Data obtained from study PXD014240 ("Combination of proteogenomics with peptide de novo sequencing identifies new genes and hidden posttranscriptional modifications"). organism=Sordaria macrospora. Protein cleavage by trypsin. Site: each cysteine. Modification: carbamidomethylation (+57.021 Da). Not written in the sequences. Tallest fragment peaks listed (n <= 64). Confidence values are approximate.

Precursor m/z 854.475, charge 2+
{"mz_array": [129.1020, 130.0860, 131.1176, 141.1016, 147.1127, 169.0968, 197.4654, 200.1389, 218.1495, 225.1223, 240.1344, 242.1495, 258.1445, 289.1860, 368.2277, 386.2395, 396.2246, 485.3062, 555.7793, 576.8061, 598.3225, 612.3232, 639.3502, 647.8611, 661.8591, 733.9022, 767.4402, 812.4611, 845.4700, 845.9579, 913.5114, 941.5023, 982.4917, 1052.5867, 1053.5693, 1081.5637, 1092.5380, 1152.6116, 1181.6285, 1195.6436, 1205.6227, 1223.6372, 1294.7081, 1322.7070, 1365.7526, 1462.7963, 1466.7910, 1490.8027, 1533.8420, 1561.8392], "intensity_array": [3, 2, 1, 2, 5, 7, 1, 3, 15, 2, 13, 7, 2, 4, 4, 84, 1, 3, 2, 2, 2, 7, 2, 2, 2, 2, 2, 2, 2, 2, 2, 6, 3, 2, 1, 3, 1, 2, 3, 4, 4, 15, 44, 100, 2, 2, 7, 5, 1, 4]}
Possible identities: {"IQTALEREPNAVPAAK": "confident, 99%"}
Molecular formula: C74H126N22O24
Calculated monoisotopic mass: 1706.9315 Da
Explained intensity: 96%
Bond coverage: 13 of 15
Explained peaks: y1 at 147.1127, y2 at 218.1495, y3 at 289.1860, y4 at 386.2395, y5 at 485.3062, y8 at 767.4402, y10 at 1052.5867, y11 at 1181.6285, y12 at 1294.7081, y12++ at 647.8611, y13 at 1365.7526, y14 at 1466.7910, y14++ at 733.9022, b2 at 242.1495, b7 at 812.4611, b8 at 941.5023, b10 at 1152.6116, b10++ at 576.8061, b11 at 1223.6372, b11++ at 612.3232, b12 at 1322.7070, b12++ at 661.8591, b14 at 1490.8027, b15 at 1561.8392, y1-H2O at 129.1020, y1-NH3 at 130.0860, y2-H2O at 200.1389, y4-H2O at 368.2277, y12-NH3++ at 639.3502, b2-NH3 at 225.1223, b4-H2O at 396.2246, b11-H2O at 1205.6227, a8 at 913.5114, a11 at 1195.6436, a14 at 1462.7963, a15 at 1533.8420, p-H2O++ at 845.4700, p-NH3++ at 845.9579, internal PA-CO at 141.1016, internal PA at 169.0968, internal PAA at 240.1344